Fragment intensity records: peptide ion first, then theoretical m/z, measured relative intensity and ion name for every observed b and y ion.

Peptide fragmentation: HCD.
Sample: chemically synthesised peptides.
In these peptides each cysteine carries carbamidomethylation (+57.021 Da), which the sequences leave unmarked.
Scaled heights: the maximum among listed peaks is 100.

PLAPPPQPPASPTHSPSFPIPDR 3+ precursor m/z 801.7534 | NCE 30
175.119;16[y1] 211.144;43[b2] 282.181;35[b3]
379.234;11[b4] 387.199;10[y3] 464.748;5[y8²⁺]
476.287;1[b5] 508.264;2[y9²⁺] 576.793;8[y10²⁺]
597.336;21[y5] 675.844;4[y12²⁺] 701.398;7[b7]
719.360;3[y13²⁺] 738.386;1[b15²⁺] 744.404;5[y6]
754.878;3[y14²⁺] 803.405;7[y15²⁺] 831.436;5[y7]
851.931;100[y16²⁺] 915.960;2[y17²⁺] 928.489;74[y8]
952.489;4[b19²⁺] 964.487;29[y18²⁺] 1013.013;92[y19²⁺]
1015.521;26[y9] 1061.539;55[y20²⁺] 1097.058;11[y21²⁺]
1152.580;5[y10] 1153.600;2[y22²⁺] 1350.680;4[y12]
1437.712;1[y13] 1605.802;1[y15] 1702.855;6[y16]

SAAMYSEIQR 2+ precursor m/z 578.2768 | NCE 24
159.076;28[b2] 175.119;9[y1] 230.114;56[b3]
303.178;5[y2] 361.154;20[b4] 398.203;6[y6²⁺]
416.262;8[y3] 463.724;7[y7²⁺] 499.242;12[y8²⁺]
524.217;7[b5] 545.304;10[y4] 632.336;61[y5]
795.400;100[y6] 926.440;36[y7] 997.477;32[y8]

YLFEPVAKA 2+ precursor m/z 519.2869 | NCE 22
218.150;3[y2] 277.155;49[b2] 289.187;2[y3]
381.213;3[y7²⁺] 424.223;6[b3] 437.755;2[y8²⁺]
474.763;3[b8²⁺] 485.308;21[y5] 553.266;7[b4]
614.351;11[y6] 761.419;100[y7] 820.424;3[b7]
874.503;8[y8]

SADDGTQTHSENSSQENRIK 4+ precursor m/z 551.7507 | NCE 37
147.113;13[y1] 159.076;100[b2] 260.197;4[y2]
265.674;6[y4²⁺] 274.103;20[b3] 330.195;3[y5²⁺]
389.130;11[b4] 394.225;5[y6²⁺] 416.298;7[y3]
437.741;14[y7²⁺] 476.899;1[y12³⁺] 481.257;9[y8²⁺]
510.582;2[y13³⁺] 530.341;38[y4] 538.278;8[y9²⁺]
586.950;5[y15³⁺] 602.799;3[y10²⁺] 605.958;14[y16³⁺]
622.245;2[b12²⁺] 644.300;8[y17³⁺] 646.315;22[y11²⁺]
659.383;56[y5] 682.642;8[y18³⁺] 706.321;15[y19³⁺]
709.277;2[b14²⁺] 714.845;42[y12²⁺] 765.369;37[y13²⁺]
787.442;47[y6] 829.398;13[y14²⁺] 874.474;30[y7]
879.922;8[y15²⁺] 908.433;19[y16²⁺] 961.506;15[y8]
965.946;6[y17²⁺] 1075.549;12[y9] 1204.592;8[y10]
1291.624;20[y11] 1428.683;4[y12] 1529.730;1[y13]

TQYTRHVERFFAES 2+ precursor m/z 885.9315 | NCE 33
230.114;66[b2] 393.177;11[b3] 508.251;16[b8²⁺]
586.302;36[b9²⁺] 639.323;15[y10²⁺] 650.326;30[b5]
659.836;8[b10²⁺] 733.370;15[b11²⁺] 756.367;39[y6]
768.889;15[b12²⁺] 771.378;11[y12²⁺] 787.385;10[b6]
833.410;100[b13²⁺] 835.408;8[y13²⁺] 984.479;18[y8]
1015.496;36[b8] 1121.537;57[y9]

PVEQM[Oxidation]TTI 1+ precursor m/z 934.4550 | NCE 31
197.128;39[b2] 233.150;14[y2] 326.171;62[b3]
454.230;100[b4] 481.233;17[y4] 601.265;59[b5]
702.313;19[b6] 803.360;16[b7]